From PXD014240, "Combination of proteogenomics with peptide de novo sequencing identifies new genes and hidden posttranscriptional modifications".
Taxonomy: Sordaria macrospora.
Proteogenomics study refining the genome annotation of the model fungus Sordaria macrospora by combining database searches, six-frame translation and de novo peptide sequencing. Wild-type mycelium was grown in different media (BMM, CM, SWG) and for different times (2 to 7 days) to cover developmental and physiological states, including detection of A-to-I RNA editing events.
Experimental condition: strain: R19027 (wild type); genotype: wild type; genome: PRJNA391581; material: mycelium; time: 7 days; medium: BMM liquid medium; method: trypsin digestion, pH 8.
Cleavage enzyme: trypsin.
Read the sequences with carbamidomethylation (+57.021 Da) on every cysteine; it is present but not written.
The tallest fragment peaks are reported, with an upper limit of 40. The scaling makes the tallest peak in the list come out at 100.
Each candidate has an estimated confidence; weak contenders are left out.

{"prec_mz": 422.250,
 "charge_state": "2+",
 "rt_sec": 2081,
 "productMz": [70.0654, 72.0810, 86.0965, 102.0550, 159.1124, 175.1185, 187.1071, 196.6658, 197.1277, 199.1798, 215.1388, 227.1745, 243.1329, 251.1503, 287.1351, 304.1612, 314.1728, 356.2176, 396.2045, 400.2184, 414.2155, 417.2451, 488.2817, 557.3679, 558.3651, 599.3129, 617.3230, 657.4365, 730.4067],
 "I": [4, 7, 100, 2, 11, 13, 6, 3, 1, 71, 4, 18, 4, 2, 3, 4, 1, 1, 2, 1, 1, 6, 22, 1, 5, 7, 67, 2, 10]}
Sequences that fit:
* LLEALER (prob. 0.99)
Monoisotopic mass: 842.4862 Da | Share of listed intensity explained: 88% | Cleavages seen: 6 of 6 | Source protein: Uncharacterized protein (SMACR_01844, A0A8S9A3L2) | Position in protein: 400-406 | Taxon: Sordaria macrospora
What each peak is: 86.0965 is imm(L/I), 199.1798 is a2+, 617.3230 is y5+, 488.2817 is y4+, 227.1745 is b2+, 175.1185 is y1+, 730.4067 is y6+, 599.3129 is y5-H2O+, 417.2451 is y3+, 243.1329 is internal LE, 215.1388 is internal LE-CO, 304.1612 is y2+, 287.1351 is y2-NH3+, 102.0550 is imm(E), 314.1728 is internal LEA, 400.2184 is y3-NH3+, 356.2176 is b3+